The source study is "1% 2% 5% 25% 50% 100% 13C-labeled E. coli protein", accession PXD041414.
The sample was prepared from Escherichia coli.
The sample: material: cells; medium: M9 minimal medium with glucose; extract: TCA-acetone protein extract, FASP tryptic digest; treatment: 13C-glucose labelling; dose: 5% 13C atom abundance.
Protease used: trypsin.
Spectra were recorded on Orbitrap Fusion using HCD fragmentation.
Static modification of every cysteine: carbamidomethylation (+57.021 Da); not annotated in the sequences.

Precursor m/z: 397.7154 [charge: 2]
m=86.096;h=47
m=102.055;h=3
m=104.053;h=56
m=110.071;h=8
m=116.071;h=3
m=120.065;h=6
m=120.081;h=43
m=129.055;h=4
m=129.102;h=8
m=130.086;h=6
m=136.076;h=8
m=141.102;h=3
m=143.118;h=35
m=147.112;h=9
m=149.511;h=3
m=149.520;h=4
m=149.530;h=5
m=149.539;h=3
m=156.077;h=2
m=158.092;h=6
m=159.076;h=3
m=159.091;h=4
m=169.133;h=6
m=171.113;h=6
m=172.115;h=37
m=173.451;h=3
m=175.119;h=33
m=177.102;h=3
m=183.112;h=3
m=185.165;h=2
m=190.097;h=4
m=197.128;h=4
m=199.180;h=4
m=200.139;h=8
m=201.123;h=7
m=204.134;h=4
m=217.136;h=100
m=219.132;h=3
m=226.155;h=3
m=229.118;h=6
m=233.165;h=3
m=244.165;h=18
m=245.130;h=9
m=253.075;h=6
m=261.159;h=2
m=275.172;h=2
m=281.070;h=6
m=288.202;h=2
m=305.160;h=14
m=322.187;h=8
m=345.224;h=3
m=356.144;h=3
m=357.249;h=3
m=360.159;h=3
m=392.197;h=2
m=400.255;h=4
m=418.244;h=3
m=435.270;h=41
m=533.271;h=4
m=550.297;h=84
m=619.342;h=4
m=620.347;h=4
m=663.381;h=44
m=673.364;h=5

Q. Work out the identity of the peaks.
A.
147.112: y1 +K
275.172: y2 +Q
550.297: y5 +FAG
663.381: y6 +L
245.130: b2 +ML
392.197: b3 +F
129.102: y1-H2O
130.086: y1-NH3
533.271: y5-NH3
217.136: a2
233.165: int(LF-CO)
261.159: int(LF)
86.096: imm(L/I)
104.053: imm(M)
120.081: imm(F)

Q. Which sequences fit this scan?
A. MLFAGQK [95%]

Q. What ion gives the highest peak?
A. The signal at m/z 217.136 is annotated a2: the first 2 residues (ML), charge 1+, minus CO.

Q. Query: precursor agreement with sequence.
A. Referenced to the computed m/z of 397.7151, the error is +0.8 ppm.

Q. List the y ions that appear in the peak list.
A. y1, y2, y5 and y6.

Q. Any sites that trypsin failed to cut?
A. The peptide contains none.